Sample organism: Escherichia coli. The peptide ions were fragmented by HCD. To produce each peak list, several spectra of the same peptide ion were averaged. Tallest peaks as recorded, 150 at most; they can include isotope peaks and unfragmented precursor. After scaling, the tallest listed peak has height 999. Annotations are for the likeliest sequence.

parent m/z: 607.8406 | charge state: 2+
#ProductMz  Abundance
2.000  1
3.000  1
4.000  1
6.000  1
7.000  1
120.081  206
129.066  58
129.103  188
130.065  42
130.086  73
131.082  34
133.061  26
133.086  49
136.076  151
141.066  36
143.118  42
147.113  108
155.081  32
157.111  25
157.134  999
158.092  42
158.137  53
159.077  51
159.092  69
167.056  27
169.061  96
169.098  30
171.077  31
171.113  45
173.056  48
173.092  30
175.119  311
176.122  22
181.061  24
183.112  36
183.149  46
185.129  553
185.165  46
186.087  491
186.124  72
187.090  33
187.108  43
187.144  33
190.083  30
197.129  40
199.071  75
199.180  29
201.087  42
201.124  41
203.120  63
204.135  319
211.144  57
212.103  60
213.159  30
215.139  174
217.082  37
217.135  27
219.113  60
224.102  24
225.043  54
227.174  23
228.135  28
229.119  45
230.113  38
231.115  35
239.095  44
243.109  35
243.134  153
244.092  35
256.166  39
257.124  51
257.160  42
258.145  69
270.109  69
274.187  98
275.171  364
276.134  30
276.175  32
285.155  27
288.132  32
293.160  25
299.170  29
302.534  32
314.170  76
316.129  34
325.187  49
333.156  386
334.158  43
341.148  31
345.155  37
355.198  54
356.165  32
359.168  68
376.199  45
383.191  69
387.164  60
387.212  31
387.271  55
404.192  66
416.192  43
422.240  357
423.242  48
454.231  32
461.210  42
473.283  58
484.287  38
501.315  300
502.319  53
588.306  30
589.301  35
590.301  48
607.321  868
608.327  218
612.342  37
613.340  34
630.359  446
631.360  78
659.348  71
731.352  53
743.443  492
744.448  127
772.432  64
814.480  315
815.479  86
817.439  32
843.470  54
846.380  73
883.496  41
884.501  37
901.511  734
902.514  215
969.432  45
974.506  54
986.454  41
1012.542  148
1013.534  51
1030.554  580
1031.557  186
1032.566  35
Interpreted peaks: 175.119 is y1, 274.187 is y2, 387.271 is y3, 501.315 is y4, 630.359 is y5, 743.443 is y6, 814.480 is y7, 901.511 is y8, 1030.554 is y9, 185.129 is b2, 314.170 is b3, 157.111 is y1-H2O, 158.092 is y1-NH3, 257.160 is y2-NH3, 484.287 is y4-NH3, 612.342 is y5-H2O, 883.496 is y8-H2O, 1012.542 is y9-H2O, 383.191 is b4-H2O, 454.231 is b5-H2O, 157.134 is a2, 131.082 is internal-SA-CO, 141.066 is internal-SA-H2O, 159.077 is internal-SA, 185.165 is internal-IV-CO, 199.071 is internal-ES-H2O, 213.159 is internal-IV, 215.139 is internal-LE-CO, 217.082 is internal-ES, 228.135 is internal-NI, 243.134 is internal-LE, 244.092 is internal-EN, 158.137 is a2+i, 176.122 is y1+i, 502.319 is y4+i, 631.360 is y5+i, 744.448 is y6+i, 815.479 is y7+i, 884.501 is y8-H2O+i, 902.514 is y8+i, 1013.534 is y9-H2O+i, 1031.557 is y9+i, 1032.566 is y9+2i
Best candidate: ALESALENIVR (very strong, 99%)
Formula: C52H91N15O18 | Bond coverage: 9 of 10 | Source protein: Sensor histidine kinase CpxA (cpxA, P0AE82) | Position in protein: 349-359